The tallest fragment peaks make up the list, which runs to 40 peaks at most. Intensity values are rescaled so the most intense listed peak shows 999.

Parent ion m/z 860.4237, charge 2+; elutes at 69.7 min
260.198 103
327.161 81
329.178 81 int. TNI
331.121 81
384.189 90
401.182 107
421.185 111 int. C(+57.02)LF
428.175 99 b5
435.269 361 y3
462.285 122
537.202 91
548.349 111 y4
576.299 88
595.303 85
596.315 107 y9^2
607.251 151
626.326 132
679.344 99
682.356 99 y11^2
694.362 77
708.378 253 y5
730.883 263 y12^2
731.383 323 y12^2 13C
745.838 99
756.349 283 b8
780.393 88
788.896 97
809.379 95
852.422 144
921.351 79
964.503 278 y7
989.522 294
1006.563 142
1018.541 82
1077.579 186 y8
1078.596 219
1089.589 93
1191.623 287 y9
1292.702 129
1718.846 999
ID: GSDPATNIQQC(+57.02)LFLR
Confidence in the match: 99%
Molecular formula: C73H118N22O24S
Calculated monoisotopic mass: 1718.8410 Da
Mass error: -4.7 ppm
Share of listed intensity explained: 42%
Bond coverage: 9 of 14
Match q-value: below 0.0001

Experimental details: Sample organism: Bos taurus. The study compares the proteome of bovine embryos developed in vivo (recovered from superovulated, inseminated donors) with embryos produced in vitro, to assess the maternal contribution to early development. Pools of 4 grade-1 embryos at five stages (4-6 cell, 8-12 cell, morula, compact morula, blastocyst) were analysed by label-free quantitative nanoLC-MS/MS, with 3-4 pools per origin and stage. Conditions of this sample: material: pool of 4 embryos; time: 4-6 cell stage. The protease used was trypsin. Spectra from timsTOF.